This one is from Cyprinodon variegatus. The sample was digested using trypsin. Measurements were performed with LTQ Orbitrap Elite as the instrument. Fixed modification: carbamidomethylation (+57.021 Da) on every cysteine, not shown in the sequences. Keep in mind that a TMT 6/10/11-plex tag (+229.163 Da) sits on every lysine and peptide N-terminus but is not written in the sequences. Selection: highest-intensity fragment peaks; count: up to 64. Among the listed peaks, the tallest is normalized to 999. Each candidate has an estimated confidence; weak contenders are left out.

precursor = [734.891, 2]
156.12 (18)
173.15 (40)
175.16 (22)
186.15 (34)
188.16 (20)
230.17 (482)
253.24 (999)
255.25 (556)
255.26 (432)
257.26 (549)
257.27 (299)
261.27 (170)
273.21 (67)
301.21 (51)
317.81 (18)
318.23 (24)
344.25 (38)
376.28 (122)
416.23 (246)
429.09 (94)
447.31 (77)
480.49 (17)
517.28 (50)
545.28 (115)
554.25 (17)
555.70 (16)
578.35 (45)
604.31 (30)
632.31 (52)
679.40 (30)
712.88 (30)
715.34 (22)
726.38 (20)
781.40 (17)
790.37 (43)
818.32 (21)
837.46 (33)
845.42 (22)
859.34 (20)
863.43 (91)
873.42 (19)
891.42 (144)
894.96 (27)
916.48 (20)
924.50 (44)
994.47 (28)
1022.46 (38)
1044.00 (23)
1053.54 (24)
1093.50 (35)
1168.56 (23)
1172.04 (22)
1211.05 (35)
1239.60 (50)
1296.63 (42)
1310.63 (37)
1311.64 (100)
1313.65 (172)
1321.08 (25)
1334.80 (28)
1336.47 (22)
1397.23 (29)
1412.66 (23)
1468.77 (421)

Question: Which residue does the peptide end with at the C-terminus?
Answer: K, lysine.

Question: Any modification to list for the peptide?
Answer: No reportable modification.

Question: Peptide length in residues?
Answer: 10 residues.

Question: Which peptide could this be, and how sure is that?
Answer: ADESTGTMAK
Probability: 99%
Alternative assignments: none in contention

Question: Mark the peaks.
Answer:
cleaved tag 230.17
a1+ 273.21
b1+ 301.21
y1+ 376.28
b2+ 416.23
y2+ 447.31
a3+ 517.28
b3+ 545.28
y3+ 578.35
a4+ 604.31
b4+ 632.31
y4+ 679.40
b5-H2O+ 715.34
precursor-NH3++ 726.38
b6+ 790.37
y6+ 837.46
a7+ 863.43
b7-H2O+ 873.42
b7+ 891.42
y7+ 924.50
a8+ 994.47
b8+ 1022.46
y8+ 1053.54
b9+ 1093.50
y9+ 1168.56
precursor+ 1468.77